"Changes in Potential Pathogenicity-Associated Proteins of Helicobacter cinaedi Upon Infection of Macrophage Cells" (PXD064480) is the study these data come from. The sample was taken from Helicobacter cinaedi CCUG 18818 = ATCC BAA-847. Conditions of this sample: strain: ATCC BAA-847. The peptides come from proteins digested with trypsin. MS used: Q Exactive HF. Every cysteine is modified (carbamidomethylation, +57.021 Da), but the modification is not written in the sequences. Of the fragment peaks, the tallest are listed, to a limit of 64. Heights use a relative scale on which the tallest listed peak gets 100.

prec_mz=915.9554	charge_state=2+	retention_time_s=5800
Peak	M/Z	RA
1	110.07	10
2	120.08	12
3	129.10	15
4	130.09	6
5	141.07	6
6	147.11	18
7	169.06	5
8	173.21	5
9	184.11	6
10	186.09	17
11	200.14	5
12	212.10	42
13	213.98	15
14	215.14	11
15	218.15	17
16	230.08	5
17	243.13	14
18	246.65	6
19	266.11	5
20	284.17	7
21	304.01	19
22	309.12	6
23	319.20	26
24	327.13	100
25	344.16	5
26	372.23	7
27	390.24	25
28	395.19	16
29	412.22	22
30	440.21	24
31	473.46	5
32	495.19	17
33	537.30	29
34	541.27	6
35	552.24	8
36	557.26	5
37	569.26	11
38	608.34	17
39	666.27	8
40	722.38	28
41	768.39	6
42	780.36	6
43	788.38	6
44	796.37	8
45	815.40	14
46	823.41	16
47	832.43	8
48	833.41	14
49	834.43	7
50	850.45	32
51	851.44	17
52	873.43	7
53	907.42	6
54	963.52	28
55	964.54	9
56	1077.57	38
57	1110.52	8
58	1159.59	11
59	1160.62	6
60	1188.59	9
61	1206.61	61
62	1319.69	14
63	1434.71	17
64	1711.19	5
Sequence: ANPNDIENLQNAFATAK
Probability: 99%
Alternative assignments: none close
Formula: C78H123N23O28; Calculated monoisotopic mass: 1829.8908 Da; Intensity explained: 73%; Bonds covered: 14 of 16; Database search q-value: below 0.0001; Protein: C4-dicarboxylate transporter DcuA (HCBAA847_2141, A0AAI8QHT3); Organism: Helicobacter cinaedi; Neutral mass: 1829.896 Da; Stretches of unproven order: A1-N2, P3-N4
Ion assignments: 120.08 = immonium F, 129.10 = y1-H2O, 130.09 = y1-NH3, 147.11 = y1, 169.06 = b2-NH3, 184.11 = NP-CO internal, 186.09 = b2, 200.14 = y2-H2O, 212.10 = NP internal, 215.14 = IE-CO internal, 218.15 = y2, 230.08 = ND internal, 243.13 = IE internal, 266.11 = b3-NH3, 319.20 = y3, 327.13 = PND internal, 372.23 = y4-H2O, 390.24 = y4, 440.21 = PNDI internal, 495.19 = b5-NH3, 537.30 = y5, 569.26 = PNDIE internal, 608.34 = y6, 722.38 = y7, 823.41 = y15 2+, 832.43 = y8-H2O, 833.41 = y8-NH3, 850.45 = y8, 963.52 = y9, 1077.57 = y10, 1188.59 = y11-H2O, 1206.61 = y11, 1319.69 = y12, 1434.71 = y13